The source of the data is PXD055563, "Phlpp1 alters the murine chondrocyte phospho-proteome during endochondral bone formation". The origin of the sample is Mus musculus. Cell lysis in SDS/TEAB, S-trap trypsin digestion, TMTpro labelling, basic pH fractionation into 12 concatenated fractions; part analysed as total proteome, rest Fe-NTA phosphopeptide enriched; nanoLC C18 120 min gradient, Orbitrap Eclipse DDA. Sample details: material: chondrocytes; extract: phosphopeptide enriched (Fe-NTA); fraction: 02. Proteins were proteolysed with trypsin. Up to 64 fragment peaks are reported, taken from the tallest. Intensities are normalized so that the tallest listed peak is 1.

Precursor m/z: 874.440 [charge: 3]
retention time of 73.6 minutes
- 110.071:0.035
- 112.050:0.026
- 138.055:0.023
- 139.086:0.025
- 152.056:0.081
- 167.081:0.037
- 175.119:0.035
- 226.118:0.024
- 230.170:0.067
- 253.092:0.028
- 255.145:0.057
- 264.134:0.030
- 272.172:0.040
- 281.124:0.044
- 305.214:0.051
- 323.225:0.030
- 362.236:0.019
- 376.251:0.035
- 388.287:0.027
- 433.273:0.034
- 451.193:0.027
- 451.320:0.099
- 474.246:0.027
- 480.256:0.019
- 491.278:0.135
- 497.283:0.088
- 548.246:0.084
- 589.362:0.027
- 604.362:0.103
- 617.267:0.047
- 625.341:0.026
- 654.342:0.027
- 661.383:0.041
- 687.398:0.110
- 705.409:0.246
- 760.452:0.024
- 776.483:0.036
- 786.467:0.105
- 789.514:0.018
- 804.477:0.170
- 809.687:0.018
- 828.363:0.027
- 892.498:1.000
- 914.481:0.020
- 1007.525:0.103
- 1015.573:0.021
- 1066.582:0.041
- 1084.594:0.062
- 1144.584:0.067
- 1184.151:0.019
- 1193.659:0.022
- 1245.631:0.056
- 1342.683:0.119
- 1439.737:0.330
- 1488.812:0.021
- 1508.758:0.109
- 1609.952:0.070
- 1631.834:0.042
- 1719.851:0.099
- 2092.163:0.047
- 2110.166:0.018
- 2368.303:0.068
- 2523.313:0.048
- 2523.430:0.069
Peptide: [TMTpro]-ADLTVPNS[Phospho]PPTHDPGLQPQPR (0.99)
Intensity explained: 74% | Bonds covered: 16 of 20 | Measured neutral mass: 2620.298 Da | Order taken from the database: P6-N7, P14-L16, P18-Q19
Annotated peaks: y1 at 175.119; y2 at 272.172; y4 at 497.283; y5 at 625.341; y8 at 892.498; y9 at 1007.525; y10 at 1144.584; y11 at 1245.631; y12 at 1342.683; y13 at 1439.737; b1 at 376.251; b2 at 491.278; b3 at 604.362; b4 at 705.409; b5 at 804.477; b7 at 1015.573; y2-NH3 at 255.145; y4-NH3 at 480.256; y14-H3PO4 at 1508.758; y16-H3PO4 at 1719.851; b4-H2O at 687.398; b5-H2O at 786.467; b8-H3PO4 at 1084.594; b13-H3PO4 at 1631.834; a5 at 776.483; int QP at 226.118; int HD at 253.092; int PTHD at 451.193; int PPTHD at 548.246; immonium H at 110.071; tag ion at 305.214